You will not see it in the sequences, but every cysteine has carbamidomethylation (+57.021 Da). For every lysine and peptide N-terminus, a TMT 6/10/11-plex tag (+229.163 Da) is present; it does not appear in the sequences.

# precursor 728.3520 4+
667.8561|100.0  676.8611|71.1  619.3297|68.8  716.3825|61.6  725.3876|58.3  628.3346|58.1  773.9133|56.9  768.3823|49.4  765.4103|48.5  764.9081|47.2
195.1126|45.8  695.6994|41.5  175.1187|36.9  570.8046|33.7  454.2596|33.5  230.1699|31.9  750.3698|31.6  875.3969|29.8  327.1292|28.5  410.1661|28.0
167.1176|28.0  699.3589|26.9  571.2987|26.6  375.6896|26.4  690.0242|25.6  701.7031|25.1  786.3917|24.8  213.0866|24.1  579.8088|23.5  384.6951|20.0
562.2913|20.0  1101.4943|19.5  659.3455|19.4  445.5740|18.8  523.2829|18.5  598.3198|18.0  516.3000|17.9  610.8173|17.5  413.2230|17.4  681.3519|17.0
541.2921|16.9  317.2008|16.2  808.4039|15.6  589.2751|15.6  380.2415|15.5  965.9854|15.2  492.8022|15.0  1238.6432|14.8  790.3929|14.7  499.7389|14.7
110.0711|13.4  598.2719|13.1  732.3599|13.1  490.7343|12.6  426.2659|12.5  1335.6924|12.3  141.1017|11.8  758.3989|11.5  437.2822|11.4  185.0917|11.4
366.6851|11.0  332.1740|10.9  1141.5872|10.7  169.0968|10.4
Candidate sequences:
* SHSGTS(+79.97)PDNTAPPPPPPRPQPSHSR: leaning, 70%
* SHSGTSPDNT(+79.97)APPPPPPRPQPSHSR: doubtful, 25%
The doubt is over which residue is modified.
Protein match: RalBP1-associated Eps domain-containing protein 1 (REPS1, Q96D71)
Protein's organism: Homo sapiens
Measured neutral mass: 2909.379 Da
Peak annotations (top candidate): immonium H 110.0711; int AP-28 141.1017; int PP-28 167.1176; int AP 169.0968; y1 175.1187; int PS 185.0917; int PP 195.1126; int PD 213.0866; cleaved tag 230.1699; b1 317.2008; int PDN 327.1292; b6-98^2 384.6951; a2 426.2659; b2 454.2596; b8-98^2 490.7343; b3-18 523.2829; b3 541.2921; y10-18^2 570.8046; y10-17^2 571.2987; y10^2 579.8088; y11-18^2 619.3297; y11^2 628.3346; y12-18^2 667.8561; y12^2 676.8611; b5-18 681.3519; b5 699.3589; y13-18^2 716.3825; y13^2 725.3876; y14-18^2 764.9081; y14-18^2+i 765.4103; b6-98 768.3823; y14^2 773.9133; y7-18 790.3929; y7 808.4039; y18-17^2 965.9854; y10-17 1141.5872; y11-17 1238.6432; y12-17 1335.6924

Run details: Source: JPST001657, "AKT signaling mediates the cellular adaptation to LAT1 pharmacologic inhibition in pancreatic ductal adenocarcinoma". Sample origin: Homo sapiens. Proteins were digested with trypsin. Instrument | Q Exactive.